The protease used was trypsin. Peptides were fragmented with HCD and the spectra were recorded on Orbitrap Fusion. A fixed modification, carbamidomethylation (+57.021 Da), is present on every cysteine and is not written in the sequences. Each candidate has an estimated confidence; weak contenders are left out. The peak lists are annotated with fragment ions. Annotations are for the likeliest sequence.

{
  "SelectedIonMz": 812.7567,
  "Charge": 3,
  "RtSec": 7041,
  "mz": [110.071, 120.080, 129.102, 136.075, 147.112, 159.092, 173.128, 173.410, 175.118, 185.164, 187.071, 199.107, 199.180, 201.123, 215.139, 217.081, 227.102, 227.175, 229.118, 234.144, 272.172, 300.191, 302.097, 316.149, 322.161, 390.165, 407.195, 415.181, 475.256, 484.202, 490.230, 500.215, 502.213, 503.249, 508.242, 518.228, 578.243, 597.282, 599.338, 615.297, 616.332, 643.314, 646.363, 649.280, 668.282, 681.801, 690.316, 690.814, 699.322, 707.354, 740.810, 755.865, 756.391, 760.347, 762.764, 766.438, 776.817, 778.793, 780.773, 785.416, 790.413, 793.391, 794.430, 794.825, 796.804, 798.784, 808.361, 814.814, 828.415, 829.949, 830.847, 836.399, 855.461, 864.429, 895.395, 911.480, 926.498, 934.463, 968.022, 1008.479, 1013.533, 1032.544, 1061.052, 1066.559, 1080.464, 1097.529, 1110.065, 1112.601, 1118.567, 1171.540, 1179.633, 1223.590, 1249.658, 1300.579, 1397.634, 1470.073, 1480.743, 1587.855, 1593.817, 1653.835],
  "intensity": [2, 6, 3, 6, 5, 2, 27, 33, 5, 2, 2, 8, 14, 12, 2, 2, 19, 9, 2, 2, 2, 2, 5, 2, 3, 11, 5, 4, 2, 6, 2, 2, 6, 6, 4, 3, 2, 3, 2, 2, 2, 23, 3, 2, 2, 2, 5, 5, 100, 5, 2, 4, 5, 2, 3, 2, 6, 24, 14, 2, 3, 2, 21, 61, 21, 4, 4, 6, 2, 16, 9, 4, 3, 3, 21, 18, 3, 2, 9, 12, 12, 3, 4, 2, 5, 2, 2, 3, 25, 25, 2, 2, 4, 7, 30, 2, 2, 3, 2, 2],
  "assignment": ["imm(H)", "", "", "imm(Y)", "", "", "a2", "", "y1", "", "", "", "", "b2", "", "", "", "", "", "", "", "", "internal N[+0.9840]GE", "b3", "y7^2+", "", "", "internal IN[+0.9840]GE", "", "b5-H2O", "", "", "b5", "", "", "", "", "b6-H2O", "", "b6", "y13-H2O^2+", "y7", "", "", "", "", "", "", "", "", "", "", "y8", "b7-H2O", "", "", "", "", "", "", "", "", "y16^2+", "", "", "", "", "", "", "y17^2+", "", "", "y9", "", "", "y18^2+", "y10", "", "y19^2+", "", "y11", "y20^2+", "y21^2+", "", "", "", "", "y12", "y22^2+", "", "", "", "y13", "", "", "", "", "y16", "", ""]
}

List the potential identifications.
SIN[+0.9840]GELYAPLQHVSAVLPGGAADR
Posterior probability: 99%
Other contenders: none close

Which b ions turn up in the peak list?
b2, b3, b5 and b6.

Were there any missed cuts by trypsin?
Missed cleavages: none.